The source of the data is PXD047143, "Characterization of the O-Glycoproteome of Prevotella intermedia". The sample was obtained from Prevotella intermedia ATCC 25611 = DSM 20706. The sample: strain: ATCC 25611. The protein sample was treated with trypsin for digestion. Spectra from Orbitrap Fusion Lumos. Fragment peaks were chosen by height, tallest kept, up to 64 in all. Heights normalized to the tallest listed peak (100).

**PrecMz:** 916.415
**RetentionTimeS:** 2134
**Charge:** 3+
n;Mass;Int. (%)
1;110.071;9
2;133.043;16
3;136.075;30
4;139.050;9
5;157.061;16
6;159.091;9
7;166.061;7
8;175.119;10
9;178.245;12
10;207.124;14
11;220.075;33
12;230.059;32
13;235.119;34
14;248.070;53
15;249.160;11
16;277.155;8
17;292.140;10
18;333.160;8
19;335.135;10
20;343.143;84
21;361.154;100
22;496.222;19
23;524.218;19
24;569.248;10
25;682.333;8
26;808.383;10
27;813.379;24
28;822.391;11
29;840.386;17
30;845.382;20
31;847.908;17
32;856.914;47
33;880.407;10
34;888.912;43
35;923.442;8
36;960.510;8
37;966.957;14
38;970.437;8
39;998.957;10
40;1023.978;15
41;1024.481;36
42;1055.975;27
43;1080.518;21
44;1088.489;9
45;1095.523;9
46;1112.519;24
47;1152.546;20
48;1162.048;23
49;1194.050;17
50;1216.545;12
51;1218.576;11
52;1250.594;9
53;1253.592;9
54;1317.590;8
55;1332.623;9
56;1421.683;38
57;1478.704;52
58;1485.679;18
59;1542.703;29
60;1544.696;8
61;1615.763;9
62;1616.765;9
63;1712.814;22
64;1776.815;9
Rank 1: C[Carbamidomethyl]SLYINGYPHGPATGATTC[Carbamidomethyl]QLYM[Oxidation]R
Match probability: 99%
PTMs: carbamidomethylation on C1, carbamidomethylation on C19 and oxidation on M23
Formula: C118H179N33O37S3
Theoretical neutral mass: 2746.2302 Da
Backbone bonds with an ion: 14 of 23
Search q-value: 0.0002
Observed mass: 2746.223 Da
Specificity: one end was not made by the enzyme
Assigned peaks: 175.119 -> y1 +R, 1088.489 -> y8, 1216.545 -> y10 +GA, 1317.590 -> y11 +T, 1485.679 -> y13 +PA, 1542.703 -> y14 +G, 840.386 -> y15 2+ +H, 1776.815 -> y16 +P, 888.912 -> y16 2+, 970.437 -> y17 2+ +Y, 998.957 -> y18 2+ +G, 1055.975 -> y19 2+ +N, 1112.519 -> y20 2+ +I, 1194.050 -> y21 2+ +Y, 1250.594 -> y22 2+ +L, 248.070 -> b2 +C[Carbamidomethyl]S, 361.154 -> b3 +L, 524.218 -> b4 +Y, 822.391 -> y6-CH4SO, 923.442 -> y7-CH4SO, 1024.481 -> y8-CH4SO, 1095.523 -> y9-CH4SO, 1152.546 -> y10-CH4SO, 1253.592 -> y11-CH4SO, 1421.683 -> y13-CH4SO, 1478.704 -> y14-CH4SO, 1615.763 -> y15-CH4SO, 808.383 -> y15-CH4SO 2+, 1712.814 -> y16-CH4SO, 856.914 -> y16-CH4SO 2+, 880.407 -> y16-NH3 2+, 966.957 -> y18-CH4SO 2+, 1023.978 -> y19-CH4SO 2+, 1080.518 -> y20-CH4SO 2+, 1162.048 -> y21-CH4SO 2+, 230.059 -> b2-H2O, 343.143 -> b3-H2O, 133.043 -> a1, 220.075 -> a2, 333.160 -> a3, 496.222 -> a4, 207.124 -> internal-PH-CO, 235.119 -> internal-PH, 249.160 -> internal-LY-CO, 277.155 -> internal-LY, 292.140 -> internal-PHG, 335.135 -> internal-NGY, 110.071 -> immonium H, 136.075 -> immonium Y, 1616.765 -> y15-CH4SO isotope